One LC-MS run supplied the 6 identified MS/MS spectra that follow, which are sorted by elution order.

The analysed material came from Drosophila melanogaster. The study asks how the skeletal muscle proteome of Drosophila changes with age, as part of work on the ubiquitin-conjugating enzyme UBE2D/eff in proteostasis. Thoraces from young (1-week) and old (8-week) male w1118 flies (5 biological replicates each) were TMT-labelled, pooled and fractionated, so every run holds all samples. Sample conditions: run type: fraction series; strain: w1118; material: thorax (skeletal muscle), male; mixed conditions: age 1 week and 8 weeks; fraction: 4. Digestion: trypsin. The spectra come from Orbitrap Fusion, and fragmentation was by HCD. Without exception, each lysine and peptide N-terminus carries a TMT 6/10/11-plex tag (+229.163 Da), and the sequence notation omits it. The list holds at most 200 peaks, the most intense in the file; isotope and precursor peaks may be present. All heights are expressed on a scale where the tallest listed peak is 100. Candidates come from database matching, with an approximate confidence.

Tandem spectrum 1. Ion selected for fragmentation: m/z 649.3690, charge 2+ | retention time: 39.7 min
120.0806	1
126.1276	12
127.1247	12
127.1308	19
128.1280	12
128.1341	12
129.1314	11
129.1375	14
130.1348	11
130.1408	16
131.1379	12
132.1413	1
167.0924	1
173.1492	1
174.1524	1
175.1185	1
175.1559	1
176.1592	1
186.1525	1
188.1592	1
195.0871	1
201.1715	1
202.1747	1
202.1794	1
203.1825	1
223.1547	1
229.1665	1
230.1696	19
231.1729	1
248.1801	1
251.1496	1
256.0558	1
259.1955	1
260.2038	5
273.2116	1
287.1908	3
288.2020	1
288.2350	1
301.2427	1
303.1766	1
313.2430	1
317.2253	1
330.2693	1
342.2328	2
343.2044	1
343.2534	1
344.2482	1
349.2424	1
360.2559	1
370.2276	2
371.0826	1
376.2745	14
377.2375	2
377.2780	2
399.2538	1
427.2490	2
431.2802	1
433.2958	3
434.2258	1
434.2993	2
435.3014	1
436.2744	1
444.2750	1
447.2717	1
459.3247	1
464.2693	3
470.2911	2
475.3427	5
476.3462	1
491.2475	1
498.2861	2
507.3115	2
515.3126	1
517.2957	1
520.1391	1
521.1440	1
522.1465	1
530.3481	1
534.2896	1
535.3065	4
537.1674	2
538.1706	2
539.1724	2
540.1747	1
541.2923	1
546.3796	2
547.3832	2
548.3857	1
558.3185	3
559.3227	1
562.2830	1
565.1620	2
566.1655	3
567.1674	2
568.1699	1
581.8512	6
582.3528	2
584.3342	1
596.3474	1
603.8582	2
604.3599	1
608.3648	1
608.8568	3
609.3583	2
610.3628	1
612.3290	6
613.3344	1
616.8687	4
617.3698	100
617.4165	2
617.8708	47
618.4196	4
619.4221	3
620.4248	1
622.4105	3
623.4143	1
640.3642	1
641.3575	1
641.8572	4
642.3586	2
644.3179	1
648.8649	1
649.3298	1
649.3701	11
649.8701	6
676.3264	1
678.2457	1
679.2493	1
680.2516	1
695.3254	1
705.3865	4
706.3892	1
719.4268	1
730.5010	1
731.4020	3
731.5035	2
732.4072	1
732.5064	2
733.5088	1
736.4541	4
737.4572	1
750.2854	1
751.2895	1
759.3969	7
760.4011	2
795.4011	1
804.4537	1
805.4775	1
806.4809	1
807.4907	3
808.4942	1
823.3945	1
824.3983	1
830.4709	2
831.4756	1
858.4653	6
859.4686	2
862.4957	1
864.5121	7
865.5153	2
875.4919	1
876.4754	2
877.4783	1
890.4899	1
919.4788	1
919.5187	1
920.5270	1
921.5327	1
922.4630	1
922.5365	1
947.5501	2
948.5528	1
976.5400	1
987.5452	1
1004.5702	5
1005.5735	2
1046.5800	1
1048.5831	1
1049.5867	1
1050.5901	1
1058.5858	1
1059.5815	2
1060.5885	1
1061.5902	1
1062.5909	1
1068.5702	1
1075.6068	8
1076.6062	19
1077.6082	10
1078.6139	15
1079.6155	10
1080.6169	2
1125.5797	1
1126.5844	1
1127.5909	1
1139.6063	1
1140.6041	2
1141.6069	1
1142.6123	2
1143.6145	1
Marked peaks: 376.2745 = y1+ +K | 475.3427 = y2+ +V | 622.4105 = y3+ +F | 736.4541 = y4+ +N | 807.4907 = y5+ +A | 864.5121 = y6+ +G | 287.1908 = b1+ +G | 434.2258 = b2+ +M(ox) | 491.2475 = b3+ +G | 562.2830 = b4+ +A | 676.3264 = b5+ +N | 823.3945 = b6+ +F | 922.4630 = b7+ +V | 719.4268 = y4-NH3+ | 947.5501 = y7-CH4SO+ | 370.2276 = b2-CH4SO+ | 427.2490 = b3-CH4SO+ | 498.2861 = b4-CH4SO+ | 612.3290 = b5-CH4SO+ | 759.3969 = b6-CH4SO+ | 858.4653 = b7-CH4SO+ | 259.1955 = a1+ | 534.2896 = a4+ | 795.4011 = a6+ | 617.3698 = prec-CH4SO++ | 640.3642 = prec-H2O++ | 649.3701 = prec++ | 120.0806 = immonium F | 230.1696 = cleaved tag | 126.1276 = tag reporter | 127.1247 = tag reporter | 127.1308 = tag reporter | 128.1280 = tag reporter | 128.1341 = tag reporter | 129.1314 = tag reporter | 129.1375 = tag reporter | 130.1348 = tag reporter | 130.1408 = tag reporter | 131.1379 = tag reporter | 132.1413 = tag reporter isotope | 231.1729 = cleaved tag isotope | 377.2780 = y1+ isotope | 476.3462 = y2+ isotope | 613.3344 = b5-CH4SO+ isotope | 617.8708 = prec-CH4SO++ isotope | 623.4143 = y3+ isotope | 649.8701 = prec++ isotope | 737.4572 = y4+ isotope | 760.4011 = b6-CH4SO+ isotope | 808.4942 = y5+ isotope | 824.3983 = b6+ isotope | 859.4686 = b7-CH4SO+ isotope | 865.5153 = y6+ isotope | 948.5528 = y7-CH4SO+ isotope
Plausible peptides:
1. GM(ox)GANFVK - 90%
Explained intensity: 63% | Backbone bonds with an ion: 7 of 7 | Measured neutral mass: 1296.723 Da

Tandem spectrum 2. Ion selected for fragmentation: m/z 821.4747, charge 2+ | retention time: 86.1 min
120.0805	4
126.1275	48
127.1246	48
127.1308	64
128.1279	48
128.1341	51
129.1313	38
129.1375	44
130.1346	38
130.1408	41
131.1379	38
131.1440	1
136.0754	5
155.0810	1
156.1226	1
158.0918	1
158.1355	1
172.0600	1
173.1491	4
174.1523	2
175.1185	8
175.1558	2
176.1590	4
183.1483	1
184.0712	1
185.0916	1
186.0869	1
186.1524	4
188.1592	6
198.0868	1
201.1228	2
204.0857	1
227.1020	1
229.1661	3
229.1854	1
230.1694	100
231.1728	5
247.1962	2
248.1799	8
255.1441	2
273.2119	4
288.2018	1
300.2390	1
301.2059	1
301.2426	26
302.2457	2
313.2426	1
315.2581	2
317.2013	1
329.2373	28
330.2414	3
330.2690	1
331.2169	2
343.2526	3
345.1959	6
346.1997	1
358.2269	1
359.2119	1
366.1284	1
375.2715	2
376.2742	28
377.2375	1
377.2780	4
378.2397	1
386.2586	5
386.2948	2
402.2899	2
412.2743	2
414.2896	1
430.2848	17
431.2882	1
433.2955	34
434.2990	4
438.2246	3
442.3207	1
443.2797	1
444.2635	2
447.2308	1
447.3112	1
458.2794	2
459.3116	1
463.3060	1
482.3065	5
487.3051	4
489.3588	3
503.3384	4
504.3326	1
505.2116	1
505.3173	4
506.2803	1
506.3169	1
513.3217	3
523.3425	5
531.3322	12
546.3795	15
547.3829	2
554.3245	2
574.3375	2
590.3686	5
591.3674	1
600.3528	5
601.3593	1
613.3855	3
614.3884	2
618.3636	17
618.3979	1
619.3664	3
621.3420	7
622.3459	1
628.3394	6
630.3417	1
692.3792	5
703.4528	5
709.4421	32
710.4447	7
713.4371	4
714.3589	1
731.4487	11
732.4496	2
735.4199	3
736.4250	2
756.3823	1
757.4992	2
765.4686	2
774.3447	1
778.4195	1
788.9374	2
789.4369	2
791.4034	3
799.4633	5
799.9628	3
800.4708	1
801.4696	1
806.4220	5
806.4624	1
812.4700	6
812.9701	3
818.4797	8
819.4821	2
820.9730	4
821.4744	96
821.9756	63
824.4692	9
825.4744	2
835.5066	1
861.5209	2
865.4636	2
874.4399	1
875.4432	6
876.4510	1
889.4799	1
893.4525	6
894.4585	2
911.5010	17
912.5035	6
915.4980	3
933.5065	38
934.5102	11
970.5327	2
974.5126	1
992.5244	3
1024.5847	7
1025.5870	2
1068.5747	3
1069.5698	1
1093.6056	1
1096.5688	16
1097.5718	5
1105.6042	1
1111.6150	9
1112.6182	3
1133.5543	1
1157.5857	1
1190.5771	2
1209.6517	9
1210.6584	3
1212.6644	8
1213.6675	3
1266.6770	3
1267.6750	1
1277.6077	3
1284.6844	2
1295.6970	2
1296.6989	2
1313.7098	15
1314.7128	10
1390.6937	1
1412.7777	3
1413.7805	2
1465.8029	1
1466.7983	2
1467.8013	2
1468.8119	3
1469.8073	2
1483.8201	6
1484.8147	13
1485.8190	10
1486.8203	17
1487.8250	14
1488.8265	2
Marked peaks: 376.2742 = y1+ +K | 433.2955 = y2+ +G | 546.3795 = y3+ +L | 709.4421 = y4+ +Y | 824.4692 = y5+ +D | 911.5010 = y6+ +S | 1024.5847 = y7+ +L | 1111.6150 = y8+ +S | 1212.6644 = y9+ +T | 1313.7098 = y10+ +T | 329.2373 = b1+ +V | 430.2848 = b2+ +T | 531.3322 = b3+ +T | 618.3636 = b4+ +S | 731.4487 = b5+ +L | 818.4797 = b6+ +S | 933.5065 = b7+ +D | 1096.5688 = b8+ +Y | 1209.6517 = b9+ +L | 1266.6770 = b10+ +G | 806.4624 = y5-H2O+ | 1093.6056 = y8-H2O+ | 1295.6970 = y10-H2O+ | 412.2743 = b2-H2O+ | 513.3217 = b3-H2O+ | 600.3528 = b4-H2O+ | 713.4371 = b5-H2O+ | 915.4980 = b7-H2O+ | 301.2426 = a1+ | 402.2899 = a2+ | 503.3384 = a3+ | 590.3686 = a4+ | 703.4528 = a5+ | 1068.5747 = a8+ | 812.4700 = prec-H2O++ | 821.4744 = prec++ | 201.1228 = internal SL | 366.1284 = internal SDY | 136.0754 = immonium Y | 230.1694 = cleaved tag | 126.1275 = tag reporter | 127.1246 = tag reporter | 127.1308 = tag reporter | 128.1279 = tag reporter | 128.1341 = tag reporter | 129.1313 = tag reporter | 129.1375 = tag reporter | 130.1346 = tag reporter | 130.1408 = tag reporter | 131.1379 = tag reporter | 131.1440 = tag reporter | 231.1728 = cleaved tag isotope | 302.2457 = a1+ isotope | 330.2414 = b1+ isotope | 377.2780 = y1+ isotope | 431.2882 = b2+ isotope | 434.2990 = y2+ isotope | 547.3829 = y3+ isotope | 591.3674 = a4+ isotope | 601.3593 = b4-H2O+ isotope | 619.3664 = b4+ isotope | 710.4447 = y4+ isotope | 732.4496 = b5+ isotope | 812.9701 = prec-H2O++ isotope | 819.4821 = b6+ isotope | 821.9756 = prec++ isotope | 825.4744 = y5+ isotope | 912.5035 = y6+ isotope | 934.5102 = b7+ isotope | 1025.5870 = y7+ isotope | 1069.5698 = a8+ isotope | 1097.5718 = b8+ isotope | 1112.6182 = y8+ isotope | 1210.6584 = b9+ isotope | 1213.6675 = y9+ isotope | 1267.6750 = b10+ isotope | 1296.6989 = y10-H2O+ isotope | 1314.7128 = y10+ isotope
Plausible peptides:
1. VTTSLSDYLGK - 99%
Explained intensity: 80% | Backbone bonds with an ion: 10 of 10 | Measured neutral mass: 1640.935 Da

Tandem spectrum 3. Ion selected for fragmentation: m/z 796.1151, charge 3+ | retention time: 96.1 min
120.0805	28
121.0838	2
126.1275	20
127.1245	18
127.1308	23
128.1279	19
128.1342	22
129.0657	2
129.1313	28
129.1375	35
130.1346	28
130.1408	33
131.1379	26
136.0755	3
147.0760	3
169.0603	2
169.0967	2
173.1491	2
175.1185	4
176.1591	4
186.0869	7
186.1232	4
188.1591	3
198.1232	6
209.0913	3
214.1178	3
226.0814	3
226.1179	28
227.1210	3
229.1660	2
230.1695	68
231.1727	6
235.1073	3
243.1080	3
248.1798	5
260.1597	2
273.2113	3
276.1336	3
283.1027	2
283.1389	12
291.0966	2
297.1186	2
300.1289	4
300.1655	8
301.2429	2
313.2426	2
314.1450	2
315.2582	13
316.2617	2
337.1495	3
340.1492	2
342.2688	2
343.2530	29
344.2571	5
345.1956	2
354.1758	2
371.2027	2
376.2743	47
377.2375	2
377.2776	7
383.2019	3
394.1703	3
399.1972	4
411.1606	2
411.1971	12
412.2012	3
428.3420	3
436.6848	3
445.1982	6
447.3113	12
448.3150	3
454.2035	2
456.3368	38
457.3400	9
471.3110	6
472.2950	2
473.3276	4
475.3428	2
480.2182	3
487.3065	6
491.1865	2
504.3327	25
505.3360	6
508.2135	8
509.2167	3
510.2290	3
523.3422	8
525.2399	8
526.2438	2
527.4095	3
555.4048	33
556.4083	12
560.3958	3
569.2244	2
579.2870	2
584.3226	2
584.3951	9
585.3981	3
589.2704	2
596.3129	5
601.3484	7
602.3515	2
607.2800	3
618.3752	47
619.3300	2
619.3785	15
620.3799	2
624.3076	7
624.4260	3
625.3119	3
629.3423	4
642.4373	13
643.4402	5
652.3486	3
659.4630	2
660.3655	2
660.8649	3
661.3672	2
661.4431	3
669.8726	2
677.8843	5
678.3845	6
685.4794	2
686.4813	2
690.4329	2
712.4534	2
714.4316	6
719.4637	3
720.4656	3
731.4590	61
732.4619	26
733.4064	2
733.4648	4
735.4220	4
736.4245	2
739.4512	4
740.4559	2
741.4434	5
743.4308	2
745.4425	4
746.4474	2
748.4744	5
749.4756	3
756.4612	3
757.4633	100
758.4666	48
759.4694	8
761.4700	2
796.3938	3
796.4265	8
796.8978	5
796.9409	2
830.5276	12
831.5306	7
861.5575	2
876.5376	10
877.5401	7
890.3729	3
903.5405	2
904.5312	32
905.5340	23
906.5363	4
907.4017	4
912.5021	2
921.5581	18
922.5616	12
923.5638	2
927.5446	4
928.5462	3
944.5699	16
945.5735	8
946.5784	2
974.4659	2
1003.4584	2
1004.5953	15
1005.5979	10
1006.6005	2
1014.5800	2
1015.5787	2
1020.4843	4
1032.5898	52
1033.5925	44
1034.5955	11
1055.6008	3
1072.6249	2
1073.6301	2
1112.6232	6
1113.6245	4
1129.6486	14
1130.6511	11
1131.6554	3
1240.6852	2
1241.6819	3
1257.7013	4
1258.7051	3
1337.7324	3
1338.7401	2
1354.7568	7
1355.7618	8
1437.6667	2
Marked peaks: 376.2743 = y1+ +K | 504.3327 = y2+ +Q | 618.3752 = y3+ +N | 731.4590 = y4+ +L | 830.5276 = y5+ +V | 944.5699 = y6+ +N | 1072.6249 = y7+ +Q | 1354.7568 = y10+ +PQG | 677.8843 = y10++ | 343.2530 = b1+ +I | 456.3368 = b2+ +I | 555.4048 = b3+ +V | 642.4373 = b4+ +S | 757.4633 = b5+ +D | 904.5312 = b6+ +F | 1032.5898 = b7+ +Q | 1129.6486 = b8+ +P | 1257.7013 = b9+ +Q | 487.3065 = y2-NH3+ | 601.3484 = y3-NH3+ | 714.4316 = y4-NH3+ | 927.5446 = y6-NH3+ | 1055.6008 = y7-NH3+ | 1337.7324 = y10-NH3+ | 733.4064 = y11-NH3++ | 624.4260 = b4-H2O+ | 739.4512 = b5-H2O+ | 1014.5800 = b7-H2O+ | 1112.6232 = b8-NH3+ | 315.2582 = a1+ | 428.3420 = a2+ | 527.4095 = a3+ | 876.5376 = a6+ | 1004.5953 = a7+ | 186.0869 = internal QG | 186.1232 = internal NV-CO | 198.1232 = internal QP-CO | 214.1178 = internal NV | 226.1179 = internal QP | 243.1080 = internal QN | 276.1336 = internal FQ | 283.1389 = internal PQG | 300.1289 = internal GQN | 314.1450 = internal QGQ | 354.1758 = internal QPQ | 399.1972 = internal GQNV | 411.1971 = internal QPQG | 525.2399 = internal PQGQN | 624.3076 = internal PQGQNV | 120.0805 = immonium F | 230.1695 = cleaved tag | 126.1275 = tag reporter | 127.1245 = tag reporter | 127.1308 = tag reporter | 128.1279 = tag reporter | 128.1342 = tag reporter | 129.1313 = tag reporter | 129.1375 = tag reporter | 130.1346 = tag reporter | 130.1408 = tag reporter | 131.1379 = tag reporter | 121.0838 = immonium F isotope | 227.1210 = internal QP isotope | 231.1727 = cleaved tag isotope | 316.2617 = a1+ isotope | 344.2571 = b1+ isotope | 377.2776 = y1+ isotope | 412.2012 = internal QPQG isotope | 457.3400 = b2+ isotope | 505.3360 = y2+ isotope | 526.2438 = internal PQGQN isotope | 556.4083 = b3+ isotope | 602.3515 = y3-NH3+ isotope | 619.3785 = y3+ isotope | 620.3799 = y3+ 2nd isotope | 625.3119 = internal PQGQNV isotope | 643.4402 = b4+ isotope | 678.3845 = y10++ isotope | 732.4619 = y4+ isotope | 733.4648 = y4+ 2nd isotope | 740.4559 = b5-H2O+ isotope | 758.4666 = b5+ isotope | 759.4694 = b5+ 2nd isotope | 831.5306 = y5+ isotope | 877.5401 = a6+ isotope | 905.5340 = b6+ isotope | 906.5363 = b6+ 2nd isotope | 928.5462 = y6-NH3+ isotope | 945.5735 = y6+ isotope | 946.5784 = y6+ 2nd isotope | 1005.5979 = a7+ isotope | 1006.6005 = a7+ 2nd isotope | 1015.5787 = b7-H2O+ isotope | 1033.5925 = b7+ isotope | 1034.5955 = b7+ 2nd isotope | 1073.6301 = y7+ isotope | 1113.6245 = b8-NH3+ isotope | 1130.6511 = b8+ isotope | 1131.6554 = b8+ 2nd isotope | 1258.7051 = b9+ isotope | 1338.7401 = y10-NH3+ isotope | 1355.7618 = y10+ isotope
Plausible peptides:
1. IIVSDFQPQGQNVLNQK - 90%
Explained intensity: 81% | Backbone bonds with an ion: 16 of 16 | Measured neutral mass: 2385.323 Da

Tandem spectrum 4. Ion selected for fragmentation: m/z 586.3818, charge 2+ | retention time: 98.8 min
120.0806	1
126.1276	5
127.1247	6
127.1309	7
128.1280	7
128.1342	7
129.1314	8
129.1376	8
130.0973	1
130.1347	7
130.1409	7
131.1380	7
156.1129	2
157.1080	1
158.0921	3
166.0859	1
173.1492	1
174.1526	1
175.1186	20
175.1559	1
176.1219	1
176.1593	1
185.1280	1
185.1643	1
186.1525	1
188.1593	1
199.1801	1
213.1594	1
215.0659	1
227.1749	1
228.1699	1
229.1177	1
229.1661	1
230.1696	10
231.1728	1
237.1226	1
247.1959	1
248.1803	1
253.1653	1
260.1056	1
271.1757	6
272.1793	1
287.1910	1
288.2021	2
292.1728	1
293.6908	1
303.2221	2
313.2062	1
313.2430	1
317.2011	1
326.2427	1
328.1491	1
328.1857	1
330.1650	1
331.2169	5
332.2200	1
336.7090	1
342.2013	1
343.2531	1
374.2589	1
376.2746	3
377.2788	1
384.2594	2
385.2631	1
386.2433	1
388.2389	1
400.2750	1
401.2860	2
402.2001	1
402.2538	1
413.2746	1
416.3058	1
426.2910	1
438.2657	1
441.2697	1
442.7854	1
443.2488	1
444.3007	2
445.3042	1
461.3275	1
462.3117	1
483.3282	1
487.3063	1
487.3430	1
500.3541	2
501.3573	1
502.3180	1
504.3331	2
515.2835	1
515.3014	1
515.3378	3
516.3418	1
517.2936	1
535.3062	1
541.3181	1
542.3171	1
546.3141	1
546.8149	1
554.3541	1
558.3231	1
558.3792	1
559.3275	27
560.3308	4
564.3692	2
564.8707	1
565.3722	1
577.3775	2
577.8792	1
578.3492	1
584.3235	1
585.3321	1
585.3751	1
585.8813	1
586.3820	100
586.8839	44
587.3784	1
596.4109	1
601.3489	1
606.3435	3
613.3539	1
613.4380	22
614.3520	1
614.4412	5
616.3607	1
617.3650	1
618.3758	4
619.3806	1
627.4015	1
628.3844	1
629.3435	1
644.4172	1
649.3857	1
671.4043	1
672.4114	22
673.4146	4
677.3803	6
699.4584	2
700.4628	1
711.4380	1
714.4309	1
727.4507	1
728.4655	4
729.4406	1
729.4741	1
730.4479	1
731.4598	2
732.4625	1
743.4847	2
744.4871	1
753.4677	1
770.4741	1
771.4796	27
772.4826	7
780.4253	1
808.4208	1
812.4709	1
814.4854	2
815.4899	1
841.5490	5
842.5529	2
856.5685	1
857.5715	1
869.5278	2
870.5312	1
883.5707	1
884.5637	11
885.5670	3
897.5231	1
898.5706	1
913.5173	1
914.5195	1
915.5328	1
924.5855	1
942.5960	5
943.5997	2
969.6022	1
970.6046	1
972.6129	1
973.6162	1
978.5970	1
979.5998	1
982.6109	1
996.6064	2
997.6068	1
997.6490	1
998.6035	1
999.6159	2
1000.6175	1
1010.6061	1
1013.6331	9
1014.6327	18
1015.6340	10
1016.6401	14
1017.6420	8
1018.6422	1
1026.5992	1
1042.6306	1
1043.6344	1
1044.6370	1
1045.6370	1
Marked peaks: 175.1186 = y1+ +R | 288.2021 = y2+ +L | 401.2860 = y3+ +I | 500.3541 = y4+ +V | 613.4380 = y5+ +I | 728.4655 = y6+ +D | 841.5490 = y7+ +L | 331.2169 = b1+ +T | 444.3007 = b2+ +L | 559.3275 = b3+ +D | 672.4114 = b4+ +I | 771.4796 = b5+ +V | 884.5637 = b6+ +I | 997.6490 = b7+ +L | 157.1080 = y1-H2O+ | 158.0921 = y1-NH3+ | 271.1757 = y2-NH3+ | 384.2594 = y3-NH3+ | 483.3282 = y4-NH3+ | 596.4109 = y5-NH3+ | 711.4380 = y6-NH3+ | 426.2910 = b2-H2O+ | 541.3181 = b3-H2O+ | 753.4677 = b5-H2O+ | 303.2221 = a1+ | 416.3058 = a2+ | 644.4172 = a4+ | 743.4847 = a5+ | 856.5685 = a6+ | 577.3775 = prec-H2O++ | 586.3820 = prec++ | 185.1643 = internal IV-CO | 199.1801 = internal IL-CO | 213.1594 = internal IV | 227.1749 = internal IL | 229.1177 = internal LD | 326.2427 = internal IVI | 328.1857 = internal DIV | 342.2013 = internal LDI | 441.2697 = internal LDIV | 230.1696 = cleaved tag | 126.1276 = tag reporter | 127.1247 = tag reporter | 127.1309 = tag reporter | 128.1280 = tag reporter | 128.1342 = tag reporter | 129.1314 = tag reporter | 129.1376 = tag reporter | 130.1347 = tag reporter | 130.1409 = tag reporter | 131.1380 = tag reporter | 176.1219 = y1+ isotope | 231.1728 = cleaved tag isotope | 272.1793 = y2-NH3+ isotope | 332.2200 = b1+ isotope | 385.2631 = y3-NH3+ isotope | 445.3042 = b2+ isotope | 501.3573 = y4+ isotope | 560.3308 = b3+ isotope | 577.8792 = prec-H2O++ isotope | 586.8839 = prec++ isotope | 614.4412 = y5+ isotope | 673.4146 = b4+ isotope | 729.4741 = y6+ isotope | 744.4871 = a5+ isotope | 772.4826 = b5+ isotope | 842.5529 = y7+ isotope | 857.5715 = a6+ isotope | 885.5670 = b6+ isotope
Plausible peptides:
1. TLDIVILR - 99%
Explained intensity: 73% | Backbone bonds with an ion: 7 of 7 | Measured neutral mass: 1170.749 Da
Looks chimeric with: TALAIDTIINQK [z=3] - 376.2746 = y1+ | 402.2538 = b2+ | 504.3331 = y2+ | 515.3378 = b3+ | 618.3758 = y3+ | 699.4584 = b5+ | 731.4598 = y4+ | 814.4854 = b6+ | 915.5328 = b7+

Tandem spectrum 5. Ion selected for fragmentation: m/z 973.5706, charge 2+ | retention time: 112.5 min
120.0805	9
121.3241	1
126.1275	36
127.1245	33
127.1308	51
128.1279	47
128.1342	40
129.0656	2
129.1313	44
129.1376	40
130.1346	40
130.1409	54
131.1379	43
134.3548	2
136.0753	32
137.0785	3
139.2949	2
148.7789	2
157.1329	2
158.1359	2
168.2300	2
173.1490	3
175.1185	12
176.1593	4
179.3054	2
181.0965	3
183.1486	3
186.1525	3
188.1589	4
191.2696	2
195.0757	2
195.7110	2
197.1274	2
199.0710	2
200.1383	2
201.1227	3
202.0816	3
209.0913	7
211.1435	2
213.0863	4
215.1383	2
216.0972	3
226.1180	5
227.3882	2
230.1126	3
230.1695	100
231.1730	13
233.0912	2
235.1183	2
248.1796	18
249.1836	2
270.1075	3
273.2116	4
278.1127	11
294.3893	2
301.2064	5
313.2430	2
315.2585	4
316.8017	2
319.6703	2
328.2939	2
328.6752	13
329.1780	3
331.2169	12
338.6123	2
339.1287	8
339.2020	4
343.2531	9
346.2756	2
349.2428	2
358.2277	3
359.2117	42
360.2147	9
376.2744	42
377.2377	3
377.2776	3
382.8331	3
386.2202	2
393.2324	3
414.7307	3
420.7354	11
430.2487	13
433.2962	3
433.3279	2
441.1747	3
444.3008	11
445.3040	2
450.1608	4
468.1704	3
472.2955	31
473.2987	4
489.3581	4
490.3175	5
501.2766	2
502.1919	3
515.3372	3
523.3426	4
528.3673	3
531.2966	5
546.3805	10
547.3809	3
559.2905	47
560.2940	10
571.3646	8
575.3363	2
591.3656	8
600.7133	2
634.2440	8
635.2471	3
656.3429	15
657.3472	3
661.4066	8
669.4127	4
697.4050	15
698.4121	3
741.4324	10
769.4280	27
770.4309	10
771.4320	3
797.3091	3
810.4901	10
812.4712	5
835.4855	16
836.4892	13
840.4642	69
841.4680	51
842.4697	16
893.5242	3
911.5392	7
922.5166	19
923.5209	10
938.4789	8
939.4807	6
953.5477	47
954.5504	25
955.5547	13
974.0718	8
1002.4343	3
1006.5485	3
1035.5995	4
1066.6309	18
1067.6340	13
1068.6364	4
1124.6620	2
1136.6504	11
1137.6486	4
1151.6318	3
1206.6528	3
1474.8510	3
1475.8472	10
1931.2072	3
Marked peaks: 376.2744 = y1+ +K | 490.3175 = y2+ +N | 591.3656 = y3+ +T | 835.4855 = y5+ +PF | 922.5166 = y6+ +S | 1035.5995 = y7+ +I | 1136.6504 = y8+ +T | 1474.8510 = y11+ +PQI | 359.2117 = b1+ +E | 472.2955 = b2+ +L | 697.4050 = b4+ +PQ | 810.4901 = b5+ +I | 911.5392 = b6+ +T | 893.5242 = b6-H2O+ | 331.2169 = a1+ | 444.3008 = a2+ | 669.4127 = a4+ | 339.2020 = internal LPQ | 120.0805 = immonium F | 230.1695 = cleaved tag | 126.1275 = tag reporter | 127.1245 = tag reporter | 127.1308 = tag reporter | 128.1279 = tag reporter | 128.1342 = tag reporter | 129.1313 = tag reporter | 129.1376 = tag reporter | 130.1346 = tag reporter | 130.1409 = tag reporter | 131.1379 = tag reporter | 231.1730 = cleaved tag isotope | 360.2147 = b1+ isotope | 377.2776 = y1+ isotope | 445.3040 = a2+ isotope | 473.2987 = b2+ isotope | 698.4121 = b4+ isotope | 836.4892 = y5+ isotope | 923.5209 = y6+ isotope | 1137.6486 = y8+ isotope
Plausible peptides:
1. ELPQITISPFTNK - 99%
Explained intensity: 52% | Backbone bonds with an ion: 10 of 12 | Measured neutral mass: 1945.127 Da

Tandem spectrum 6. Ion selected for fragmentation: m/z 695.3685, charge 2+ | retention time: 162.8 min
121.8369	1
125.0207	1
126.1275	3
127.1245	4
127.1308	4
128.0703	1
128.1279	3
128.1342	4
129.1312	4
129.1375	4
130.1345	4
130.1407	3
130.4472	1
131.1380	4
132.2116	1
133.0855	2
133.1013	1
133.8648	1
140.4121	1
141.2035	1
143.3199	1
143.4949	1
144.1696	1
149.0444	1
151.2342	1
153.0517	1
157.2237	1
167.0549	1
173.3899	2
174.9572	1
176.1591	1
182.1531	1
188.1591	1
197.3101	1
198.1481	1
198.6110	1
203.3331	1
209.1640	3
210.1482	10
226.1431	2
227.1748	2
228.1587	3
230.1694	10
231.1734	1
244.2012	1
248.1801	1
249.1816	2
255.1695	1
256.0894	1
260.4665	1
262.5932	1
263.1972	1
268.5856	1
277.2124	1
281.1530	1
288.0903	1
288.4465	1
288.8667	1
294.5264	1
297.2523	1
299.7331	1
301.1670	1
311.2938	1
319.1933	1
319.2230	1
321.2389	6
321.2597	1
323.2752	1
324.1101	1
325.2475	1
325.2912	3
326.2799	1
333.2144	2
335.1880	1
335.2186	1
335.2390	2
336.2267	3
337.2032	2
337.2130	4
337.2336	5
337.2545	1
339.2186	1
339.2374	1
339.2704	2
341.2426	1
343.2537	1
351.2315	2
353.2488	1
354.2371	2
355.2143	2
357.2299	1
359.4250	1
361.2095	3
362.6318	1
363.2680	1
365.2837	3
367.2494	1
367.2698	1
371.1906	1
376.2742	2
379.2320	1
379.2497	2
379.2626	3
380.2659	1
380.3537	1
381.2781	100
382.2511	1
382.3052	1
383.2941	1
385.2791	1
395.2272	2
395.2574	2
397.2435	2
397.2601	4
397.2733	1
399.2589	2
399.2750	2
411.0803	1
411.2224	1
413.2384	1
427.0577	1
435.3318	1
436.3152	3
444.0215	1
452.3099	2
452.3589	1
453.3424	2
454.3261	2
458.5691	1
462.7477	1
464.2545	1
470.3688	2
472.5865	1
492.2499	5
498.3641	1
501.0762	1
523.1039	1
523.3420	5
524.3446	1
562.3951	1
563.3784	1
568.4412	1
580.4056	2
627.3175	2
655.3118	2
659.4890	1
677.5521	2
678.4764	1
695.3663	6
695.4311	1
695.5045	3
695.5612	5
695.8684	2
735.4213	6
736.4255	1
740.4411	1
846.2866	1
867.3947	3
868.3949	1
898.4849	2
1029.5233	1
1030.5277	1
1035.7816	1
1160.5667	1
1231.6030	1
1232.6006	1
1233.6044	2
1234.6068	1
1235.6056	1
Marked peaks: 376.2742 = y1+ +K | 523.3420 = y2+ +F | 735.4213 = y4+ +PD | 898.4849 = y5+ +Y | 1029.5233 = y6+ +M | 361.2095 = b1+ +M | 492.2499 = b2+ +M | 655.3118 = b3+ +Y | 867.3947 = b5+ +PD | 333.2144 = a1+ | 464.2545 = a2+ | 627.3175 = a3+ | 695.3663 = prec++ | 230.1694 = cleaved tag | 126.1275 = tag reporter | 127.1245 = tag reporter | 127.1308 = tag reporter | 128.1279 = tag reporter | 128.1342 = tag reporter | 129.1312 = tag reporter | 129.1375 = tag reporter | 130.1345 = tag reporter | 130.1407 = tag reporter | 131.1380 = tag reporter | 231.1734 = cleaved tag isotope | 524.3446 = y2+ isotope | 736.4255 = y4+ isotope | 868.3949 = b5+ isotope | 1030.5277 = y6+ isotope
Plausible peptides:
1. MMYPDFK - 90%
Explained intensity: 25% | Backbone bonds with an ion: 5 of 6 | Measured neutral mass: 1388.722 Da